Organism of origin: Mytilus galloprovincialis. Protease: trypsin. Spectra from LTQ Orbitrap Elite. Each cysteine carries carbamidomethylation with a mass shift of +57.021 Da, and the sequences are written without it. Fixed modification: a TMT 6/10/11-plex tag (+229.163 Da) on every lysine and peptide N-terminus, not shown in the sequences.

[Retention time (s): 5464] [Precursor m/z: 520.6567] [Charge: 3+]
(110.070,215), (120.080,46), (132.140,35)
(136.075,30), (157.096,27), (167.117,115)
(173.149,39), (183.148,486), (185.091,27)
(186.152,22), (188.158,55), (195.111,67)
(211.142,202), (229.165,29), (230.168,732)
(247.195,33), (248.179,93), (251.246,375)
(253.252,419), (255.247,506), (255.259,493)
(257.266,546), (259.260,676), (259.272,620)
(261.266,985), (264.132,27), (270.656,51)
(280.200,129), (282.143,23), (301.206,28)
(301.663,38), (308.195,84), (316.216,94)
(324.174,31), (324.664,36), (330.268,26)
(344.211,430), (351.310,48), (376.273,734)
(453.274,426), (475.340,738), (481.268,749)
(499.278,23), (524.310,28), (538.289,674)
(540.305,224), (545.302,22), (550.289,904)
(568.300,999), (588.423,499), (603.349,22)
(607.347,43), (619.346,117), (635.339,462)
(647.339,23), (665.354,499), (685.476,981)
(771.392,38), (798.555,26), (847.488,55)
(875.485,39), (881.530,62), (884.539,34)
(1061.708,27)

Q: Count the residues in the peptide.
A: 10 amino acid residues.

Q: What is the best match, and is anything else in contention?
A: NHSPPIPLVK, 0.99

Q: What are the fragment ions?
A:
  110.07 imm(H)
  157.10 int(SP-CO)
  167.12 int(PP-CO)
  183.15 int(PI-CO)
  185.09 int(SP)
  195.11 int(PP)
  211.14 int(PI)
  230.17 tag ion
  264.13 int(SPP-H2O)
  282.14 int(SPP)
  308.20 int(PPI)
  316.22 a1
  324.17 b4-H2O 2+
  324.66 b4-NH3 2+
  344.21 b1
  376.27 y1
  453.27 a2
  475.34 y2
  481.27 b2
  540.31 a3
  550.29 b3-H2O
  568.30 b3
  588.42 y3
  647.34 b4-H2O
  665.35 b4
  685.48 y4
  798.56 y5
  847.49 a6
  875.49 b6

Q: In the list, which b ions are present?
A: b1, b2, b3, b4 and b6.